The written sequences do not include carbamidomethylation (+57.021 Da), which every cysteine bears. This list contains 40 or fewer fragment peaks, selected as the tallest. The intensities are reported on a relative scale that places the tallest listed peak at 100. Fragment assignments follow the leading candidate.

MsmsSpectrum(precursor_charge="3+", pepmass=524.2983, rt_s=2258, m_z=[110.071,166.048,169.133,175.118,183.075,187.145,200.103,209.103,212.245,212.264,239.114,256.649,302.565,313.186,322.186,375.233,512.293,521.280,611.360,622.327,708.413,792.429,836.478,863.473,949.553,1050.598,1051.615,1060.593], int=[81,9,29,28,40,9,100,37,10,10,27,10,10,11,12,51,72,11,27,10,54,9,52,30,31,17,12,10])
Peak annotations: y1 +R (175.118), y3 +TV (375.233), y4 +H (512.293), y4++ (256.649), y5 +V (611.360), y6 +P (708.413), y8 +GA (836.478), y9 +L (949.553), y10 +T (1050.598), b2 +AQ (200.103), b3 +L (313.186), b5 +AH (521.280), b6 +T (622.327), b8 +LG (792.429), b9 +A (863.473), b2-NH3 (183.075), internal-AH (209.103), internal-HT (239.114), internal-LAH (322.186), immonium H (110.071)
Top candidate: AQLAHTLGAPVHTVR
Confidence: confident
Mods: none
Elemental formula: C69H115N23O19
Share of listed intensity explained: 88%
Backbone bonds with an ion: 11 of 14
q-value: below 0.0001
Precursor neutral mass: 1569.873 Da
Residues whose order the peaks leave open: A1-Q2, A4-H5, T13-V14

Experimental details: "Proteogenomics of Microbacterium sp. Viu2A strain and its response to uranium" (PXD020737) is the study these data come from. Taxon: Microbacterium sp. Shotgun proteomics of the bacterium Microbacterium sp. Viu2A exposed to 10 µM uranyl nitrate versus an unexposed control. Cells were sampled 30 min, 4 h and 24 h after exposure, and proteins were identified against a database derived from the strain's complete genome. Proteins separated briefly by SDS-PAGE, excised as polyacrylamide bands, trypsin-digested; peptides analysed by nanoLC-MS/MS on a Q Exactive HF with a 180-min gradient. The sample: strain: Viu2A. Enzyme used for proteolysis: trypsin. Spectrometer: Q Exactive HF.